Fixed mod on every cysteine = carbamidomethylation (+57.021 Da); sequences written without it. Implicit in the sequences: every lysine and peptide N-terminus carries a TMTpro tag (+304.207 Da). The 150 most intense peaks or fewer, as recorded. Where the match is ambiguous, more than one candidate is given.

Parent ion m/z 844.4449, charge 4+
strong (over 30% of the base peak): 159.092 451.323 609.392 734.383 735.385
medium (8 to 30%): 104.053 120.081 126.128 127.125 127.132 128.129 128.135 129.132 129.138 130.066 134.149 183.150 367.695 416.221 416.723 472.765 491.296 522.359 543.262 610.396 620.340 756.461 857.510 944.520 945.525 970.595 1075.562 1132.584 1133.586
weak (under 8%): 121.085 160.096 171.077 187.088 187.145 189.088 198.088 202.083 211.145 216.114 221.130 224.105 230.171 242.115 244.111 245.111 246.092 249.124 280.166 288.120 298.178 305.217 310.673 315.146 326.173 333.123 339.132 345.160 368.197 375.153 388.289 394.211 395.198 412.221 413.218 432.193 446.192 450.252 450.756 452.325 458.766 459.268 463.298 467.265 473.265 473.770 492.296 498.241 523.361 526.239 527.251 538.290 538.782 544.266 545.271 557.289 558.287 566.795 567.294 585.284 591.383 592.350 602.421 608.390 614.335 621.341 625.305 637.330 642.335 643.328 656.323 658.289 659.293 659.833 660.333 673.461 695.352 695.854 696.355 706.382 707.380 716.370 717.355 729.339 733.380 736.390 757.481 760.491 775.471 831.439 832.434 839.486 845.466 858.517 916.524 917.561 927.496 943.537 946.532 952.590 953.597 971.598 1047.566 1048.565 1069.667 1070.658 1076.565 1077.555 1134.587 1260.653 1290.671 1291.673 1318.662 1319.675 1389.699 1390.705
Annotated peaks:
451.323 → y1
522.359 → y2
609.392 → y3
756.461 → y4
857.510 → y5
970.595 → y6
1069.667 → y7
491.296 → b1
620.340 → b2
734.383 → b3
831.439 → b4
944.520 → b5
1075.562 → b6
1132.584 → b7
1318.662 → b8
1389.699 → b9
591.383 → y3-H2O
952.590 → y6-H2O
716.370 → b3-H2O
717.355 → b3-NH3
927.496 → b5-NH3
463.298 → a1
592.350 → a2
706.382 → a3
916.524 → a5
1047.566 → a6
1290.671 → a8
171.077 → int. ST-H2O
183.150 → int. PL-CO
189.088 → int. ST
202.083 → int. SN
211.145 → int. PL
216.114 → int. GW-CO
221.130 → int. TF-CO
244.111 → int. GW
246.092 → int. NM
249.124 → int. TF
280.166 → int. PLS-H2O
288.120 → int. TAD
298.178 → int. PLS
315.146 → int. GWA
326.173 → int. DPL
333.123 → int. SNM
345.160 → int. WAS
375.153 → int. MGW
412.221 → int. PLSN
432.193 → int. SNMV
543.262 → int. PLSNM
585.284 → int. PLMGW
642.335 → int. PLSNMV
656.323 → int. PLMGWA
104.053 → M immonium
120.081 → F immonium
159.092 → W immonium
305.217 → tag ion
126.128 → reporter ion
127.125 → reporter ion
127.132 → reporter ion
128.129 → reporter ion
128.135 → reporter ion
129.132 → reporter ion
129.138 → reporter ion
134.149 → reporter ion
121.085 → F immonium 13C
160.096 → W immonium 13C
452.325 → y1 13C
492.296 → b1 13C
523.361 → y2 13C
544.266 → int. PLSNM 13C
545.271 → int. PLSNM 13C2
610.396 → y3 13C
621.341 → b2 13C
707.380 → a3 13C
735.385 → b3 13C
736.390 → b3 13C2
858.517 → y5 13C
945.525 → b5 13C
946.532 → b5 13C2
953.597 → y6-H2O 13C
971.598 → y6 13C
1048.565 → a6 13C
1076.565 → b6 13C
1133.586 → b7 13C
1134.587 → b7 13C2
1291.673 → a8 13C
1319.675 → b8 13C
1390.705 → b9 13C
Peptide: WENPLMGWASTADPLSNMVLTFSAK - 0.99
Elemental formula: C141[13C]14H238N32[15N]4O43S2; Calculated monoisotopic mass: 3373.7336 Da; Intensity explained: 81%; Backbone bonds with an ion: 16 of 24; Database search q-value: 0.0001; Species: Mus musculus; Observed mass: 3373.750 Da

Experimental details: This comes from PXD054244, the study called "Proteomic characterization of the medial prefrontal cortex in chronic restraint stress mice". The sample originates from Mus musculus. Recorded for this sample: material: medial prefrontal cortex. Proteins were subjected to digestion with trypsin. Source instrument: Orbitrap Fusion Lumos.